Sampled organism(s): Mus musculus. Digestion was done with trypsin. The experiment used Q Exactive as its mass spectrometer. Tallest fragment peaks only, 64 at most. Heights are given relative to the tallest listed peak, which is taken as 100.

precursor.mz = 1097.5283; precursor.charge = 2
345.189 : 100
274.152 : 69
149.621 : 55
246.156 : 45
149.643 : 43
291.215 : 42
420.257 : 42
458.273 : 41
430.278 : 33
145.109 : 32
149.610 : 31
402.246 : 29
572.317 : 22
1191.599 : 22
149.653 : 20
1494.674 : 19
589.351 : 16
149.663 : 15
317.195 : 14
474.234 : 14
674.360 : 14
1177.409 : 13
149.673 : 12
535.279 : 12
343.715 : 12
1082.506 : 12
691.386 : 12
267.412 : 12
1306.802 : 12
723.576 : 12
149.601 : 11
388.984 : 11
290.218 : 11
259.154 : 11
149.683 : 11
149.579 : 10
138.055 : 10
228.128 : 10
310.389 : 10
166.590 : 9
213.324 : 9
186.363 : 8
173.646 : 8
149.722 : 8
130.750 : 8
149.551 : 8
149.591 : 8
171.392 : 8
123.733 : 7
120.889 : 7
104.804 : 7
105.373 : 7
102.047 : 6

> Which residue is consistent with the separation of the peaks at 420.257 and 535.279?
The residue mass of aspartate (D) is 115.027, which matches the gap of 115.022.

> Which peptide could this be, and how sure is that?
#1 (itraq4)-EAINQGMDEELERDEK(itraq4) | 99%

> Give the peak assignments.
291.215 (y1), 420.257 (y2), 535.279 (y3), 691.386 (y4), 1191.599 (y8), 1494.674 (y11), 274.152 (b1), 345.189 (b2), 458.273 (b3), 572.317 (b4), 402.246 (y2-H2O), 674.360 (y4-NH3), 246.156 (a1), 317.195 (a2), 430.278 (a3), 145.109 (whole tag)

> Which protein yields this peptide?
Pyruvate dehydrogenase E1 component subunit beta, mitochondrial (Pdhb, Q9D051), residues 37 to 52.

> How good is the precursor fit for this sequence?
The error is -1.9 ppm, given a calculated m/z of 1097.5304.

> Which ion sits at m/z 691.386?
The peak at m/z 691.386 belongs to y4, i.e. the last 4 residues (RDEK), charge 1+.

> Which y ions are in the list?
y1, y2, y3, y4, y8 and y11.